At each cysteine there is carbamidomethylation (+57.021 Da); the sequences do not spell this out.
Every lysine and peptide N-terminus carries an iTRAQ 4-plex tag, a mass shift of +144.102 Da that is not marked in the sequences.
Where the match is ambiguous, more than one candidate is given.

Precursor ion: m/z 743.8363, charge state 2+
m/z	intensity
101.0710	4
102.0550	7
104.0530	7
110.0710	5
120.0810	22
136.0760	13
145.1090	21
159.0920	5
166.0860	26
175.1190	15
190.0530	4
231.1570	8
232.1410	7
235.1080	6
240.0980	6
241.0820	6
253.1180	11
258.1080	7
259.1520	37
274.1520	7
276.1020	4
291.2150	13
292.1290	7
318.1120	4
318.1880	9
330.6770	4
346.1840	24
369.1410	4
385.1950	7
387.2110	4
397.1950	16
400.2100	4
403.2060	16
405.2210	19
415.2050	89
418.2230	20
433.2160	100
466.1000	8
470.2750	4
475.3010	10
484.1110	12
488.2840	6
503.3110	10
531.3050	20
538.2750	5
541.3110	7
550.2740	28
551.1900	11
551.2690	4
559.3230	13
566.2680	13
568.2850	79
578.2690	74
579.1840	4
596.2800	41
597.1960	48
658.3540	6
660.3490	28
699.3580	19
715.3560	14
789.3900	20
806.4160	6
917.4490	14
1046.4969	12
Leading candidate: SWIEEQEMGSF, probability 0.99
Formula: C63[13C]3H95N14[15N]O22S | Theoretical neutral mass: 1485.6568 Da | Precursor error: +0.9 ppm | Explained intensity: 24% | Cleavages seen: 9 of 10 | Protein: Cytosol aminopeptidase (Lap3, Q9CPY7) | Protein positions: 238-248 | Organism: Mus musculus | Observed mass: 1485.658 Da
Peak identities:
  166.0860 y(1)
  253.1180 y(2)
  232.1410 b(1)
  418.2230 b(2)
  531.3050 b(3)
  660.3490 b(4)
  789.3900 b(5)
  917.4490 b(6)
  1046.4969 b(7)
  235.1080 y(2)-H2O
  292.1290 y(3)-H2O
  400.2100 b(2)-H2O
  503.3110 a(3)
  276.1020 int(MGS)
  318.1120 int(EMG)
  101.0710 Imm-Q
  102.0550 Imm-E
  104.0530 Imm-M
  120.0810 Imm-F
  159.0920 Imm-W
  145.1090 whole tag

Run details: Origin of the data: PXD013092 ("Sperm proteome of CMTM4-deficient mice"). This one is from Mus musculus. Experimental condition: material: sperm; itraq mix: Cmtm4 knockout and wild type. Peptides were generated by digestion with trypsin. The instrument in this experiment was Q Exactive.